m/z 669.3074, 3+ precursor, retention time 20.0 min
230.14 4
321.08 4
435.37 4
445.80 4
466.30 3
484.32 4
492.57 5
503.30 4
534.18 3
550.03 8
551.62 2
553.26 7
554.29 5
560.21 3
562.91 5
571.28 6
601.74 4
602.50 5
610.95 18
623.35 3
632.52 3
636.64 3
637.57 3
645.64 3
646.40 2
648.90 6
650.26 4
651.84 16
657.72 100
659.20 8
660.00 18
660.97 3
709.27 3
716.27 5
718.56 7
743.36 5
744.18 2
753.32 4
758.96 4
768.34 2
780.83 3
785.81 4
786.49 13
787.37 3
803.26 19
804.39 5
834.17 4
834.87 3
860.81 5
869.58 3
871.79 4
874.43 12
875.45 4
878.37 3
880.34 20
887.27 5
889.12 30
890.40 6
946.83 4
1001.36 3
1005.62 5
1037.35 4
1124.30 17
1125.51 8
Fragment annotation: 321.08 (y3) | 484.32 (y4) | 571.28 (y5) | 786.49 (y7) | 1001.36 (y9) | 889.12 (y17^2+) | 230.14 (b2) | 743.36 (b8) | 890.40 (b9) | 445.80 (b9^2+) | 503.30 (b10^2+) | 560.21 (b11^2+) | 610.95 (b12^2+) | 553.26 (y5-H2O) | 880.34 (y17-NH3^2+ or y17-H2O^2+) | 744.18 (b8 isotope) | 787.37 (y7 isotope)
Top hit: NDGGKLSAFDNTNTSYSSK (prob. 0.99)
Formula: C83H128N24O34
Monoisotopic mass: 2004.9025 Da
Precursor mass error: -1.0 ppm
Bonds covered: 9 of 18
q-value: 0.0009
Neutral mass: 2004.900 Da

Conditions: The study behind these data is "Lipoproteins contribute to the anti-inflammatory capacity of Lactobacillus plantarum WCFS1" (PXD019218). Sample: Lactiplantibacillus plantarum WCFS1. Experimental condition: strain: WCFS1; material: culture supernatant proteins; medium: chemically defined medium; extract: TCA precipitation, SDS-PAGE gel slices; genotype: lgt deletion mutant; fraction: gel slice 5. The digesting enzyme was trypsin. Instrument: LTQ Orbitrap; fragmentation: CID. MS2 resolution: low (0.5 m/z tolerance).